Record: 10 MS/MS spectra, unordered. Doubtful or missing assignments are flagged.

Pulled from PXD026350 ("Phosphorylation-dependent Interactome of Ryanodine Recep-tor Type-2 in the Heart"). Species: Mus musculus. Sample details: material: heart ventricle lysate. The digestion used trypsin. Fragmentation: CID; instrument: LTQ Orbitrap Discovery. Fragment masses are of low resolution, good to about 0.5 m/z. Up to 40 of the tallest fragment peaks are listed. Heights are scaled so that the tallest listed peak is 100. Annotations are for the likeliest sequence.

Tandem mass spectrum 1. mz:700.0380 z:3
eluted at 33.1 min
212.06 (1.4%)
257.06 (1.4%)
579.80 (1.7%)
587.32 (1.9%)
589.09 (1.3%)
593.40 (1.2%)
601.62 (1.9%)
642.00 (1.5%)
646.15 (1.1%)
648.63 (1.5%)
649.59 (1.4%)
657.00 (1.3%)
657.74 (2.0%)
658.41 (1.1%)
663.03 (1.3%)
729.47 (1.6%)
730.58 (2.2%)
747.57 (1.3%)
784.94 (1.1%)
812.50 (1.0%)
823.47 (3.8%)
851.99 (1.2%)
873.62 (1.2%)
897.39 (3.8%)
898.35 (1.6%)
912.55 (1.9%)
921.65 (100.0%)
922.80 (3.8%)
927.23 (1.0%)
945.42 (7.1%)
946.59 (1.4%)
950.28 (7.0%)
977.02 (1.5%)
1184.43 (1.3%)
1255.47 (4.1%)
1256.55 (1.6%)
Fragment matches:
y15++: 730.58
y16++: 823.47
y10: 897.39
y10 13C: 898.35
y18++: 921.65
Candidate peptides: {"[Carbamidomethyl]-AKPVWYAGRDPAAAPATGNK": "65%", "AK[Carbamidomethyl]PVWYAGRDPAAAPATGNK": "5%"}
The peaks do not settle the modification site.

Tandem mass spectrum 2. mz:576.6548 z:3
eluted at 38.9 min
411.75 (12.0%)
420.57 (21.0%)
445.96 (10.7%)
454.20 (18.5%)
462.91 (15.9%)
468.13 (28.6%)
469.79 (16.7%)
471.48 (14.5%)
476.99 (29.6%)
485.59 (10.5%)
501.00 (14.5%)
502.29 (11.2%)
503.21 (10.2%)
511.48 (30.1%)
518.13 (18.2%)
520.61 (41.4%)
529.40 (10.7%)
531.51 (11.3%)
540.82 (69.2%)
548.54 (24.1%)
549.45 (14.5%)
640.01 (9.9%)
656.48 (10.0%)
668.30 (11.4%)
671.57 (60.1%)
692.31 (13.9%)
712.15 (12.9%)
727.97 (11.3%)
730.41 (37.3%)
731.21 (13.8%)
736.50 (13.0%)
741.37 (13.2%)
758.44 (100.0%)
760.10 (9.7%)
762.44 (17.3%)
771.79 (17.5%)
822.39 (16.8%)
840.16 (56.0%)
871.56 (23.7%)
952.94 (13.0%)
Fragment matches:
y6 or b13++: 671.57
y14++: 736.50
y7: 758.44
y15++: 771.79
y8: 871.56
Candidate peptides: {"[Carbamidomethyl]-QATKDAGQISGLNVLR": "35%"}

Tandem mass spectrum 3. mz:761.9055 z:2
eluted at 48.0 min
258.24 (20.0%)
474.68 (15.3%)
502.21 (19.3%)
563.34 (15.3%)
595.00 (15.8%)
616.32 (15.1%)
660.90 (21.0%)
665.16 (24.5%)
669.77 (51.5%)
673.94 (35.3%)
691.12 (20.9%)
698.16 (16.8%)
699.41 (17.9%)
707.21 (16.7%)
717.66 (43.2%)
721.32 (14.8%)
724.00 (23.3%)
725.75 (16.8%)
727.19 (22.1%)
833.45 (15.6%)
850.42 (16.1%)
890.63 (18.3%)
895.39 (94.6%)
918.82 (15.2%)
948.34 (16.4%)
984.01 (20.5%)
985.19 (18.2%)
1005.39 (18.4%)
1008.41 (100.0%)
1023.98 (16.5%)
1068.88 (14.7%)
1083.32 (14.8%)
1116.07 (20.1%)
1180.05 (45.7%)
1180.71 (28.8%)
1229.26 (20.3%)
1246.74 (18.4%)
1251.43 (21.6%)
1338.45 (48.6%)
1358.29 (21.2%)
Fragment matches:
y4: 502.21
y11-H2O++: 660.90
y5: 665.16
y11++: 669.77
y7: 895.39
y8: 1008.41
y9: 1180.71
y10: 1251.43
y11: 1338.45
Candidate peptides: {"LASAD[Carbamidomethyl]IETYLLEK": "90%"}
Explained intensity: 40%

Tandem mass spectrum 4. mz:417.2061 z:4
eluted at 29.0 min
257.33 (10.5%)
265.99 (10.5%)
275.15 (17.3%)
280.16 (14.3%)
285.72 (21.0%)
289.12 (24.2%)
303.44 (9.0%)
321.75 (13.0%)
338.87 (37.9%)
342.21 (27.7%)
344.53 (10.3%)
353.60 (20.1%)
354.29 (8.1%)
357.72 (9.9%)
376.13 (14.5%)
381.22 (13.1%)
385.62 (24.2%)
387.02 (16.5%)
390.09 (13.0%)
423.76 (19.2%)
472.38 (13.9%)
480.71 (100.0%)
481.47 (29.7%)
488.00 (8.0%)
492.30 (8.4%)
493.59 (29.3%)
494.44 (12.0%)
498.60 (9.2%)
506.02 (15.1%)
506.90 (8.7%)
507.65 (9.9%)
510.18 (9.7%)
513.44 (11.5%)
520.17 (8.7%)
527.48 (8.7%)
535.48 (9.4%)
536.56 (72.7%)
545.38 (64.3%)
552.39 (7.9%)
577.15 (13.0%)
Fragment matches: -
Candidate peptides: no reliable match

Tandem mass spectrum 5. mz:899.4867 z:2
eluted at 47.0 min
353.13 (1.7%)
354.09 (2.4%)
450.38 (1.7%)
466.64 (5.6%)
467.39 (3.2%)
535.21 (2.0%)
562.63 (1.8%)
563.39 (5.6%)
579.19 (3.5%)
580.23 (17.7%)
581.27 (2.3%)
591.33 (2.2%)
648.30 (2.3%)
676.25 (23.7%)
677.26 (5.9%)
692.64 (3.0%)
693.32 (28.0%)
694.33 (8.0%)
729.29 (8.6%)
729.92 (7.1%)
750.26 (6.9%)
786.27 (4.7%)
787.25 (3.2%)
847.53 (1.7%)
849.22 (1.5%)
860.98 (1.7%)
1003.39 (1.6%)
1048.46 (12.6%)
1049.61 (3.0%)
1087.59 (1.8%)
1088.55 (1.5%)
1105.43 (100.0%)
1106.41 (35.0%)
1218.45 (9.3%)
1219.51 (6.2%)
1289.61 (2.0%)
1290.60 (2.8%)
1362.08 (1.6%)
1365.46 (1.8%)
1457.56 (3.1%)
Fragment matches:
b6-NH3: 563.39
b6: 580.23
b6 13C: 581.27
y5-H2O or b7-NH3: 676.25
b7: 693.32
y13++: 729.29
y14++: 786.27
y9: 1105.43
y9 13C: 1106.41
y10: 1218.45
y10 13C: 1219.51
y13: 1457.56
Candidate peptides: {"ILNPAAIPEGQFID[Carbamidomethyl]SR": "20%", "ILNPAAIPE[Carbamidomethyl]GQFIDSR": "15%"}
The peaks do not settle the modification site.

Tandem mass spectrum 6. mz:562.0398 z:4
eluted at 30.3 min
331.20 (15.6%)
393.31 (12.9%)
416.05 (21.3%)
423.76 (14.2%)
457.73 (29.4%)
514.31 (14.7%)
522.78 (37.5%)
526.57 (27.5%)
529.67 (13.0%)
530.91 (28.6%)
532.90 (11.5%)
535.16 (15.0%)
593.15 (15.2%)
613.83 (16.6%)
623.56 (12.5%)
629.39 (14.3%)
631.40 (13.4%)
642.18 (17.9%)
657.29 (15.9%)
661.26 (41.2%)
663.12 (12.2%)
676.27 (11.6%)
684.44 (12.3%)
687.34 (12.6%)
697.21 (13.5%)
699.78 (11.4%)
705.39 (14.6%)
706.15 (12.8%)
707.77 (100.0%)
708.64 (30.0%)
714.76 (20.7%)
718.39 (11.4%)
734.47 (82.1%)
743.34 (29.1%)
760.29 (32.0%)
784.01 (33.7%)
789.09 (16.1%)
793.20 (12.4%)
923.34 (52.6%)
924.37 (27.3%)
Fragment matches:
b5++: 331.20
b4: 514.31
y9++: 593.15
y10++: 657.29
b5: 661.26
y11++: 707.77
y12++ or b6-NH3: 743.34
b6: 760.29
y13++: 793.20
Candidate peptides: {"IRDEM[Oxidation]VATEQE[Carbamidomethyl]RTPLQQK": "25%", "IRDEM[Oxidation]VATE[Carbamidomethyl]QERTPLQQK": "10%"}
The peaks do not settle the modification site.

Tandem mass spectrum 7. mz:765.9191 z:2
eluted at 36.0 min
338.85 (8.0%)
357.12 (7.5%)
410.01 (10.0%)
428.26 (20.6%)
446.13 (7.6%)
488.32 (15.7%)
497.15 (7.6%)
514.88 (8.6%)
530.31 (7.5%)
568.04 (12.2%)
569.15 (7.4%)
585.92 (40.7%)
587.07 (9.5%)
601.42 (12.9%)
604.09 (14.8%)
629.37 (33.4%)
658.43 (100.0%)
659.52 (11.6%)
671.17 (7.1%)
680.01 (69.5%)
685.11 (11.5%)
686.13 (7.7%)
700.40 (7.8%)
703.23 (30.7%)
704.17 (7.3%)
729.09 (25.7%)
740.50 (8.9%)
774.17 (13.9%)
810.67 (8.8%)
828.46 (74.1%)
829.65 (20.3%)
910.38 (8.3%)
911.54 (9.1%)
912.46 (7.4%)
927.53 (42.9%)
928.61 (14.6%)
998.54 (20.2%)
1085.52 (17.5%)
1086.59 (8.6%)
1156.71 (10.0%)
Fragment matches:
b3-H2O: 357.12
b4-H2O: 428.26
b4: 446.13
y4: 488.32
y5: 601.42
b6: 604.09
y13++: 629.37
y6: 658.43
y6 13C: 659.52
y14++: 680.01
b7: 703.23
b7 13C: 704.17
b8: 774.17
y8: 828.46
y8 13C: 829.65
y9: 927.53
y9 13C: 928.61
y10: 998.54
y11: 1085.52
y11 13C: 1086.59
y12: 1156.71
Candidate peptides: {"[Carbamidomethyl]-DTTASAVAVGLRQGK": "80%", "D[Carbamidomethyl]TTASAVAVGLRQGK": "10%"}
The peaks do not settle the modification site.
Taxon: Mus musculus

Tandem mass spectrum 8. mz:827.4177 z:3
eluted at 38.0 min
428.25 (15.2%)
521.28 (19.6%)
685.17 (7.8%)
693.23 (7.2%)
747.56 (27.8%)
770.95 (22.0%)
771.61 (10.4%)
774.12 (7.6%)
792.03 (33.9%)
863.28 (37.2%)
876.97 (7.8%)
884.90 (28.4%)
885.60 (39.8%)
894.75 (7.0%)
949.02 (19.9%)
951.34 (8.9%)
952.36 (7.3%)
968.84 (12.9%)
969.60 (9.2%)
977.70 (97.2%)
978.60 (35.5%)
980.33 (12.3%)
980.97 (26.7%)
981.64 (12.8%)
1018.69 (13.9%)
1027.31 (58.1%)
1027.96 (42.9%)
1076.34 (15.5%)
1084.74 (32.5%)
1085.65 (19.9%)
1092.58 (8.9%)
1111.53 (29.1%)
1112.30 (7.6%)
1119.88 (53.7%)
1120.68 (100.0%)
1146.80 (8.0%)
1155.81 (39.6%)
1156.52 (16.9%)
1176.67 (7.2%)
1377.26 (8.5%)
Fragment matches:
b4: 428.25
y4: 521.28
y19+++: 685.17
y6: 693.23
y22+++: 770.95
y8: 863.28
y16++: 884.90
b17++: 894.75
y17++: 949.02
y18++ or y9: 977.70
b19++: 980.97
y19++: 1027.31
y20++: 1084.74
y21-NH3++ or y21-H2O++: 1111.53
y21++: 1119.88
y22-H2O++: 1146.80
y22++: 1155.81
Candidate peptides: {"[Carbamidomethyl]-LAADVGKGSSQREFNGLGDC[Carbamidomethyl]LTK": "35%"}

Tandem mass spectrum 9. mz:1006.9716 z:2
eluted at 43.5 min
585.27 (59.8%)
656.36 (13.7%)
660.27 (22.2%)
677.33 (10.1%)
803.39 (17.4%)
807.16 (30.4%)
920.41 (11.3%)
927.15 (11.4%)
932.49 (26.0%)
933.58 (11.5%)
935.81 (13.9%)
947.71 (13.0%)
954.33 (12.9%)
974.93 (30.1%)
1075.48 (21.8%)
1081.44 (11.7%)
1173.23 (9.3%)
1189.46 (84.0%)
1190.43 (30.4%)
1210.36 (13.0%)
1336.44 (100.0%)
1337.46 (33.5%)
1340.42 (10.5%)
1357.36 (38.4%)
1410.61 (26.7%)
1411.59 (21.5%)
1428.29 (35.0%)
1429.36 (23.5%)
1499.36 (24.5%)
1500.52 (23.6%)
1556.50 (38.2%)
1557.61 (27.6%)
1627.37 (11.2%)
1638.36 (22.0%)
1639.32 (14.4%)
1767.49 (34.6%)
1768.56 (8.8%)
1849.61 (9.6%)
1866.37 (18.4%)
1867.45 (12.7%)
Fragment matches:
y5: 585.27
y6: 656.36
b7: 677.33
y7: 803.39
b8-NH3: 807.16
y8: 932.49
y8 13C: 933.58
y16++: 935.81
y9: 1075.48
b10: 1081.44
y10: 1189.46
y10 13C: 1190.43
b11: 1210.36
y11: 1336.44
y11 13C: 1337.46
b12-NH3: 1340.42
b12: 1357.36
b13: 1428.29
b13 13C: 1429.36
y12: 1499.36
y12 13C: 1500.52
y13: 1556.50
y13 13C: 1557.61
y14: 1627.37
b15: 1638.36
b15 13C: 1639.32
b16: 1767.49
b16 13C: 1768.56
b17-NH3: 1849.61
Candidate peptides: {"AANEAGYFNE[Methyl]EM[Oxidation]APIEVK": "90%"}
Explained intensity: 81%
Taxon: Mus musculus

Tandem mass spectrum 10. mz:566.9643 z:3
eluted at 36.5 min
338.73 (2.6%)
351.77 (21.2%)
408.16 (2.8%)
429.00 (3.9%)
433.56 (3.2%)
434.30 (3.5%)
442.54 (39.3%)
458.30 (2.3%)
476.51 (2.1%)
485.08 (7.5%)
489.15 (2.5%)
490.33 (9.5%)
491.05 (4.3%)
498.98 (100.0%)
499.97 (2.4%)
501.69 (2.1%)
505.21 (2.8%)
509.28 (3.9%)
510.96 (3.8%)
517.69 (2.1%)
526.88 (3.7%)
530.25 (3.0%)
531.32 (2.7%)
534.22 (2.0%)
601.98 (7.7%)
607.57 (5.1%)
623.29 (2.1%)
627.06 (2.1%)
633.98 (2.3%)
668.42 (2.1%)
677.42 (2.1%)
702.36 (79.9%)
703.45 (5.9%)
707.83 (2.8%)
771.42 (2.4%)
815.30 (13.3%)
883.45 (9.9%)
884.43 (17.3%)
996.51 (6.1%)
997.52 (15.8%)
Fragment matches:
y8++: 351.77
y9++: 408.16
b9++: 442.54
b10-H2O++: 490.33
b10++: 498.98
y6: 534.22
y8: 702.36
y8 13C: 703.45
b8: 771.42
y9: 815.30
b9: 884.43
b10: 997.52
Candidate peptides: {"DGRGAAQN[Deamidated]IIPASTGAAK": "45%", "DGRGAAQ[Deamidated]NIIPASTGAAK": "35%"}
The peaks do not settle the modification site.